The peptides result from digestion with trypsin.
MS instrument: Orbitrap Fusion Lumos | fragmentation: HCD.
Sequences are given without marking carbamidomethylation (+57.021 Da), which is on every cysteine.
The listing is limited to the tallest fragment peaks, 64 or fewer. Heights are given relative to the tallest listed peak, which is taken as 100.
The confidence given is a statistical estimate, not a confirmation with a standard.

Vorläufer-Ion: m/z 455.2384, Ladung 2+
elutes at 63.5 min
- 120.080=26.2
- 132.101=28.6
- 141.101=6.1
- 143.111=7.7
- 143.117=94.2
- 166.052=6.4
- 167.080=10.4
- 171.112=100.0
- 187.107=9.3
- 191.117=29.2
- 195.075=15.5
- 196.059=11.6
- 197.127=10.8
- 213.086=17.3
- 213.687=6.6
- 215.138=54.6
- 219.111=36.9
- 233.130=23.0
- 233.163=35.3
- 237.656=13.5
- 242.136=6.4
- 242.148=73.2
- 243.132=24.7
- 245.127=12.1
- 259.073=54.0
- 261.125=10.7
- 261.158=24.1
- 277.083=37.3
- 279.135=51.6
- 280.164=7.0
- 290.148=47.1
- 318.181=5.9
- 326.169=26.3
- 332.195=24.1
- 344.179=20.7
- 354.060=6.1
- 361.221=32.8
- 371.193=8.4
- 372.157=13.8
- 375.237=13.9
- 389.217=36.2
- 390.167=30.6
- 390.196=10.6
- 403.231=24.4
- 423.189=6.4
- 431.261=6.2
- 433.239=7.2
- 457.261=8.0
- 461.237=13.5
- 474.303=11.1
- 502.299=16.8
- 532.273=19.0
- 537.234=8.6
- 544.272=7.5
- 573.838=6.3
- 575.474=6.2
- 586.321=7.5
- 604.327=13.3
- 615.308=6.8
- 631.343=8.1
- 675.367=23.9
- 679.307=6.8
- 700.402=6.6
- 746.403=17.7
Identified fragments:
m/z 132.10: y1 +L
m/z 279.14: y2 +M(+15.99)
m/z 171.11: b2 +VA
m/z 242.15: b3 +A
m/z 389.22: b4 +F
m/z 502.30: b5 +I
m/z 631.34: b6 +E
m/z 215.14: y2-CH4SO
m/z 261.13: y2-H2O
m/z 344.18: y3-CH4SO
m/z 390.17: y3-H2O
m/z 457.26: y4-CH4SO
m/z 604.33: y5-CH4SO
m/z 675.37: y6-CH4SO
m/z 746.40: y7-CH4SO
m/z 143.12: a2
m/z 361.22: a4
m/z 474.30: a5
m/z 290.15: int(AAF)
m/z 332.20: int(AFI)
m/z 403.23: int(AAFI)
m/z 461.24: int(AFIE)
m/z 537.23: int(FIEM(+15.99))
m/z 120.08: imm(F)
Top candidate: VAAFIEM(+15.99)L
Estimated confidence: 99%
Modified residues: oxidation on M7
Monoisotopic mass: 908.4677 Da
Explained intensity: 57%
Neutral mass: 908.462 Da
Order not fixed by the main ion series: V1-A2